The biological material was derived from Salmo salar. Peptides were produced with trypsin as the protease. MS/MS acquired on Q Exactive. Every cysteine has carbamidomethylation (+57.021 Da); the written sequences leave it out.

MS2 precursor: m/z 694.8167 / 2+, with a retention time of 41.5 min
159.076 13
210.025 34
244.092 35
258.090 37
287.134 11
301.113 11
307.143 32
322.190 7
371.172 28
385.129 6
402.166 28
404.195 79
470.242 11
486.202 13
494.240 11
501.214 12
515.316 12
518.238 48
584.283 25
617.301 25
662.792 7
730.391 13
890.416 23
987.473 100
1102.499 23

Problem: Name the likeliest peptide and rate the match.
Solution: TGQDPCLVNPCK
Confidence in the match: 99%

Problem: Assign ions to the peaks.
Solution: y2 (307.143); y3 (404.195); y4 (518.238); y5 (617.301); y6 (730.391); y7 (890.416); y8 (987.473); y8^2 (494.240); y9 (1102.499); b2 (159.076); b3 (287.134); b4 (402.166); y4-NH3 (501.214); internal QD (244.092); internal PC (258.090); internal GQD (301.113); internal PCL (371.172); internal PCLV (470.242); internal DPCL (486.202); internal PCLVN (584.283)

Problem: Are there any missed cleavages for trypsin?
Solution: No.

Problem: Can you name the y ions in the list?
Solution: y2, y3, y4, y5, y6, y7, y8 and y9.